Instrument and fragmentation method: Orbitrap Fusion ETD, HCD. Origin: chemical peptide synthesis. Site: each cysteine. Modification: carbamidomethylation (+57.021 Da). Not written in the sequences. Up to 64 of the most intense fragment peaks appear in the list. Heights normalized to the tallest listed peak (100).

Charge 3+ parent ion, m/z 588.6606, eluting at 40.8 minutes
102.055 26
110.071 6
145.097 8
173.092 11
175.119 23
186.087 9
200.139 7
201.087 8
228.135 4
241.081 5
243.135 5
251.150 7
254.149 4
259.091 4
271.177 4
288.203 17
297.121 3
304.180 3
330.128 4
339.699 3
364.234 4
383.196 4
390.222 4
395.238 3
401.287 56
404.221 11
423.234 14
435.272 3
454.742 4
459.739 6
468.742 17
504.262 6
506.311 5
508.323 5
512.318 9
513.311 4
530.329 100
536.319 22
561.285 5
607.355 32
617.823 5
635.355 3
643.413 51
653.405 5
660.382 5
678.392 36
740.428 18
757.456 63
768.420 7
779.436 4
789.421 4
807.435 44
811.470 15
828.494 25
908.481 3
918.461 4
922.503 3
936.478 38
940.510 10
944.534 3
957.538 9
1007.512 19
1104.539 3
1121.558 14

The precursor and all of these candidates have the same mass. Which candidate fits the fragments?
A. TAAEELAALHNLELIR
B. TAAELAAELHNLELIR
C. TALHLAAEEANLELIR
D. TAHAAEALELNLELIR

Candidate C: TALHLAAEEANLELIR.

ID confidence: very strong, 99%
Peak labels: 102.055 immonium E; 110.071 immonium H; 145.097 a2; 173.092 b2; 175.119 y1; 186.087 int. AN; 200.139 int. NL-CO; 201.087 int. AE; 228.135 int. NL; 241.081 int. EE-H2O; 243.135 int. LE; 251.150 int. LH; 259.091 int. EE; 271.177 y2-NH3; 288.203 y2; 304.180 b6^2; 330.128 int. AEE; 339.699 b7^2; 364.234 int. LHL; 395.238 a4; 401.287 y3; 404.221 b8^2; 423.234 b4; 435.272 int. ALHL; 459.739 b9-H2O^2; 468.742 b9^2; 504.262 b10^2; 508.323 a5; 512.318 y4-H2O; 530.329 y4; 536.319 b5; 561.285 b11^2; 607.355 b6; 617.823 b12^2; 643.413 y5; 660.382 b7-H2O; 678.392 b7; 740.428 y6-NH3; 757.456 y6; 779.436 a8; 789.421 b8-H2O; 807.435 b8; 811.470 y7-NH3; 828.494 y7; 908.481 a9; 918.461 b9-H2O; 936.478 b9; 940.510 y8-NH3; 957.538 y8; 1007.512 b10; 1104.539 b11-NH3; 1121.558 b11